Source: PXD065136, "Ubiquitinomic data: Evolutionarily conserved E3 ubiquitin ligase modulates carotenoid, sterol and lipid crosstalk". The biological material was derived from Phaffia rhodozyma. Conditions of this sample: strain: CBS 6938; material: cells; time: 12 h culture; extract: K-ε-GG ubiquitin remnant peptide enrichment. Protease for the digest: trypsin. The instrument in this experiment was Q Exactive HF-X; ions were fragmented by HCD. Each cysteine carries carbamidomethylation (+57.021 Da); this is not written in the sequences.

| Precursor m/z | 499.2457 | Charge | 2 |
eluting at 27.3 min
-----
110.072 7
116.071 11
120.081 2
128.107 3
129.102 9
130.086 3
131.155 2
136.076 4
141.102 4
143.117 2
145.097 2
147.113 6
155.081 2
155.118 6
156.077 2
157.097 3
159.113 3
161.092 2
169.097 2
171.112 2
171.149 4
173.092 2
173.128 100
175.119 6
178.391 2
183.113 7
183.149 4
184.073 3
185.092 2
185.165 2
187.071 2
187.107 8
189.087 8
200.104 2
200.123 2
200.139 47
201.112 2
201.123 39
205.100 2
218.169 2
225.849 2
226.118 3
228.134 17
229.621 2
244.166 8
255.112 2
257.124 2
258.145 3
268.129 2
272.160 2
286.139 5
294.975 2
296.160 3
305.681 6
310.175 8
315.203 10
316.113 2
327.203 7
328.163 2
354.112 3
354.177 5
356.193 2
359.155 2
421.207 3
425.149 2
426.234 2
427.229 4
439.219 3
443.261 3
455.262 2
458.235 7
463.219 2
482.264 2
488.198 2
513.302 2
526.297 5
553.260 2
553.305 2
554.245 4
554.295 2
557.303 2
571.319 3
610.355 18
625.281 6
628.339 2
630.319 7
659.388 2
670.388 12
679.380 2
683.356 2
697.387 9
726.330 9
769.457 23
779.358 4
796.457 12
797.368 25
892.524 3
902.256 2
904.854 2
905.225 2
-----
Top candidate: SLATADEYK - high, 99%
Modifications: none | Formula: C43H68N10O17 | Calculated mass: 996.4764 Da | Share of listed intensity explained: 40% | Cleavages seen: 7 of 8 | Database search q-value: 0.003 | Protein: Elongation factor 3 (A0A0F7SH72) | Protein's organism: Phaffia rhodozyma | Neutral mass: 996.477 Da | Residues whose order the peaks leave open: S1-L2
Identified fragments:
  147.113 y1
  310.175 y2
  439.219 y3
  554.245 y4
  625.281 y5
  726.330 y6
  797.368 y7
  201.123 b2
  272.160 b3
  129.102 y1-H2O
  130.086 y1-NH3
  421.207 y3-H2O
  779.358 y7-H2O
  183.113 b2-H2O
  426.234 b5-H2O
  173.128 a2
  244.166 a3
  316.113 int(ADE)
  359.155 int(ATAD)
  136.076 imm Y